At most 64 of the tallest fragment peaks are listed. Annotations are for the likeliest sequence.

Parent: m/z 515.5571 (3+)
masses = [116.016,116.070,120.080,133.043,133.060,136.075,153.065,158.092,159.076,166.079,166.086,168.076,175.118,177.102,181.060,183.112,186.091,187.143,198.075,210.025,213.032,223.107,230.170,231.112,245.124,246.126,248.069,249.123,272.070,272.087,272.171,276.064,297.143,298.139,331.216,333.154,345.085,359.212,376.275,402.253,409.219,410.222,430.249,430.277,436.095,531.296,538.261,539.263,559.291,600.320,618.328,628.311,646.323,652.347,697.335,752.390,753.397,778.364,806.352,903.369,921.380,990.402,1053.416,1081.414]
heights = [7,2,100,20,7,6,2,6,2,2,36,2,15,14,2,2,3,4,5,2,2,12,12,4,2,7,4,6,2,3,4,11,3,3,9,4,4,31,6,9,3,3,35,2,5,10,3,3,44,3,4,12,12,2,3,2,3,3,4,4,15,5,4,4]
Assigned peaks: F immonium = 120.08, b3 = 559.29, y1 = 166.09, b2 = 430.25, b1 = 359.21, C(cam) immonium = 133.04, b6 = 921.38, tag ion = 230.17, y2 = 223.11, b4-H2O = 628.31, b4 = 646.32, internal C[Carbamidomethyl]D = 276.06, a3 = 531.30, a2 = 402.25, a1 = 331.22, internal C[Carbamidomethyl]DC[Carbamidomethyl] = 436.10, internal SC[Carbamidomethyl] = 248.07, b6-H2O = 903.37, a7 = 1053.42, a4 = 618.33, b7 = 1081.41, y3-H2O = 333.15, b5 = 806.35, a5 = 778.36
Top candidate: [TMT6plex]-EAESC[Carbamidomethyl]DC[Carbamidomethyl]LQGF
Confidence: 99%
Lower-ranked matches: none close
Mods: a TMT 6/10/11-plex tag on the N-terminus, carbamidomethylation on C5 and carbamidomethylation on C7 | Monoisotopic mass: 1543.6486 Da | Matched intensity: 71% | Peptide ends: one end was not made by the enzyme

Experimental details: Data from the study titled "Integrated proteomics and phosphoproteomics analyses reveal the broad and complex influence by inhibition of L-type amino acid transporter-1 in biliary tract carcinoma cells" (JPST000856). Sample source (organism): Homo sapiens. The sample: strain: KKU-100; material: biliary tract cancer cells; extract: whole proteome. Digest: trypsin. The experiment used Q Exactive as its mass spectrometer.